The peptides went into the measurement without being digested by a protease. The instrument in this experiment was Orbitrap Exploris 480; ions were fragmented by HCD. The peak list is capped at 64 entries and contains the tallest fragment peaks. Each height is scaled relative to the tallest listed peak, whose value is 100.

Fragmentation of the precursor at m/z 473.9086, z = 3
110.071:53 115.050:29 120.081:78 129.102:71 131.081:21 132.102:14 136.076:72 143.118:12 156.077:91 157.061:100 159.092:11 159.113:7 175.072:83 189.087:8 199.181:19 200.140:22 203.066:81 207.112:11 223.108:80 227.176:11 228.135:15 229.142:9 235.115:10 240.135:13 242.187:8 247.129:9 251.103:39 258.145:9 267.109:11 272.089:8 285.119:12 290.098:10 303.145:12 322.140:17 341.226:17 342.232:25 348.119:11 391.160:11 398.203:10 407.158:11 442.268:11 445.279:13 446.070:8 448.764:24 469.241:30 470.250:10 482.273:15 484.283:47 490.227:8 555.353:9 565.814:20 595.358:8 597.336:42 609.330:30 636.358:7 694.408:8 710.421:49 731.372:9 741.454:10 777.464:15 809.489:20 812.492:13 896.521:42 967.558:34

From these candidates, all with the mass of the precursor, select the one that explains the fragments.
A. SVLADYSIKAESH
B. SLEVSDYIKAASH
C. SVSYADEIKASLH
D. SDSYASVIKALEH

Answer: D
Tally of matched b and y ions: 1 for A, 1 for B, 1 for C and 15 for D.

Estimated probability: 99%
Fragment assignments: [(156.077, "y1+"), (175.072, "a2+"), (203.066, "b2+"), (223.108, "internal SY-CO"), (136.076, "Y immonium"), (110.071, "H immonium"), (710.421, "y6+"), (484.283, "y9++"), (597.336, "y5+"), (896.521, "y8+"), (251.103, "internal SY"), (967.558, "y9+"), (609.330, "y11++"), (469.241, "y4+"), (448.764, "y8++"), (200.140, "internal KA"), (565.814, "y10++"), (809.489, "y7+"), (322.140, "internal SYA"), (240.135, "internal ASV-H2O"), (285.119, "y2+"), (442.268, "internal KALE"), (267.109, "y2-H2O+"), (398.203, "y3+"), (290.098, "b3+"), (258.145, "internal ASV"), (242.187, "internal IK"), (272.089, "b3-H2O+")]